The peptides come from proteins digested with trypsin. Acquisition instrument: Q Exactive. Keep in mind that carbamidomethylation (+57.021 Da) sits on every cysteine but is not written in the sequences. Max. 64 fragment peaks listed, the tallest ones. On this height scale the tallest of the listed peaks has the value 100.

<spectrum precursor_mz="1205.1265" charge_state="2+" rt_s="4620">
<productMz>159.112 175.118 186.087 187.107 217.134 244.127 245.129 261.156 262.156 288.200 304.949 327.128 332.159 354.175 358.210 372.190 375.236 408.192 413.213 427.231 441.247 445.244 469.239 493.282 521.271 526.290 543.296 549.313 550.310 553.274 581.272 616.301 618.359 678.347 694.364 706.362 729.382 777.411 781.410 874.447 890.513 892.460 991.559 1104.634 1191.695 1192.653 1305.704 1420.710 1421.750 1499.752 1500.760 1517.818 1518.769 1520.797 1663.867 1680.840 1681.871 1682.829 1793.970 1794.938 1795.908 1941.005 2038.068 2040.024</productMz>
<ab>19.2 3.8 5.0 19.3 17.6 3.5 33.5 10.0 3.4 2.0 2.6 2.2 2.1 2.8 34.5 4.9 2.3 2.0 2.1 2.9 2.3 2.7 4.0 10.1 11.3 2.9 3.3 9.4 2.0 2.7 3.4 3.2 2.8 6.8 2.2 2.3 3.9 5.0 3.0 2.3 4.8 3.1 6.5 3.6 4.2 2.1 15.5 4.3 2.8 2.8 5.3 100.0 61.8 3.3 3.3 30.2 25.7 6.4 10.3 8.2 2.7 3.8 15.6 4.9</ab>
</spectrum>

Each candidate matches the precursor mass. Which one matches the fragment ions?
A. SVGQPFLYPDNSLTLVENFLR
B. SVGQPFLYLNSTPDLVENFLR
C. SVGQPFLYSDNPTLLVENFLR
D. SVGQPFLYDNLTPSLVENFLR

Answer: A, SVGQPFLYPDNSLTLVENFLR. b and y ions with a match: 22 for A, 18 for B, 19 for C and 18 for D.

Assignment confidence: 99%
What each peak is:
y1+ +R 175.118
y2+ +L 288.200
y4+ +NF 549.313
y5+ +E 678.347
y6+ +V 777.411
y7+ +L 890.513
y8+ +T 991.559
y9+ +L 1104.634
y10+ +S 1191.695
y11+ +N 1305.704
y13+ +PD 1517.818
y14+ +Y 1680.840
y15+ +L 1793.970
y16+ +F 1941.005
y17+ +P 2038.068
b2+ +SV 187.107
b3+ +G 244.127
b4+ +Q 372.190
b5+ +P 469.239
b6+ +F 616.301
b7+ +L 729.382
b8+ +Y 892.460
y13-NH3+ 1500.760
b4-H2O+ 354.175
b8-H2O+ 874.447
a2+ 159.112
a5+ 441.247
internal GQ 186.087
internal PF-CO 217.134
internal PF 245.129
internal PDN 327.128
internal PFL 358.210
internal PFLY 521.271